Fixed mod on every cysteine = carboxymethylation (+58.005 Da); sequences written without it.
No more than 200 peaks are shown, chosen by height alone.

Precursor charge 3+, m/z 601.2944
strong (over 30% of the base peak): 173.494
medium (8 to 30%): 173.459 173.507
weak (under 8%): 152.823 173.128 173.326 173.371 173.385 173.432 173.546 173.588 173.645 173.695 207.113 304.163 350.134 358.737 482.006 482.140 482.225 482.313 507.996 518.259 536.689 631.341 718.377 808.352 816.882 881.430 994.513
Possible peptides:
#1 AYDMVDIIYSIVDER | very likely, 90%
PTMs: none
Theoretical neutral mass: 1800.8604 Da
Precursor error: +0.5 ppm
Explained intensity: 13%
Backbone bonds with an ion: 7 of 14
Observed mass: 1800.861 Da
Ions assigned: 207.113: a2, 304.163: y2, 350.134: b3, 518.259: y4, 631.341: y5, 718.377: y6, 808.352: b7, 881.430: y7, 994.513: y8

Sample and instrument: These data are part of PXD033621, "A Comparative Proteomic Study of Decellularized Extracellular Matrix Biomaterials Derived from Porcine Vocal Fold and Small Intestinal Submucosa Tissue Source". The sample comes from Sus scrofa. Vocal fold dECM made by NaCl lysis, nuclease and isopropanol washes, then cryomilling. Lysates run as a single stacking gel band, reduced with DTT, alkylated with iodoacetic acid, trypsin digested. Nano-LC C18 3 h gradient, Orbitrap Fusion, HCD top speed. Recorded for this sample: material: vocal fold; treatment: native (not decellularized). The enzyme used for digestion was trypsin. Acquired on Orbitrap Fusion.